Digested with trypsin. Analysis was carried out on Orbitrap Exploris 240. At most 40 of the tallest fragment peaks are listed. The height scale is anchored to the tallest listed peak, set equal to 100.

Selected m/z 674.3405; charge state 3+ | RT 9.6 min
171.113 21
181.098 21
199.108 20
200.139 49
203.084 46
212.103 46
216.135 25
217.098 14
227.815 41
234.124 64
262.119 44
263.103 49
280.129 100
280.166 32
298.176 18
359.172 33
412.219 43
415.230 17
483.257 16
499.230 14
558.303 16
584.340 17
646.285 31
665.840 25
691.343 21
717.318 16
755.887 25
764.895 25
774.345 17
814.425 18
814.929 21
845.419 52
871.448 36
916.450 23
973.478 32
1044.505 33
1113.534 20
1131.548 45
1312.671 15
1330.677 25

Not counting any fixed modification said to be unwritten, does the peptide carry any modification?
No, nothing to report.

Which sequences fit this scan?
AKPNFSAEAGASKAPTVNFN, 0.99

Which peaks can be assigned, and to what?
280.13 y2; 845.42 b8; 263.10 y2-NH3; 200.14 b2; 212.10 internal PN; 1131.55 b12; 262.12 y2-H2O; 412.22 internal PTVN; 871.45 b18++; 1044.51 b11; 359.17 internal PNF; 280.17 b3-NH3; 973.48 b10; 646.29 internal PNFSAE; 665.84 b14++; 755.89 b16-H2O++; 1330.68 b14; 216.14 internal SK; 764.90 b16++; 916.45 b9; 171.11 internal PT-CO; 691.34 y6; 181.10 internal PT-H2O; 814.93 b17++ M+1; 199.11 internal PT; 1113.53 b12-H2O; 298.18 internal PTV; 814.43 b17++; 558.30 b5; 1312.67 b14-H2O

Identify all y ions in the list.
y2 and y6.

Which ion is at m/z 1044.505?
You are looking at b11 at m/z 1044.505, which corresponds to the first 11 residues (AKPNFSAEAGA), charge 1+.

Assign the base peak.
Peak m/z 280.129 -> y2: the last 2 residues (FN), charge 1+.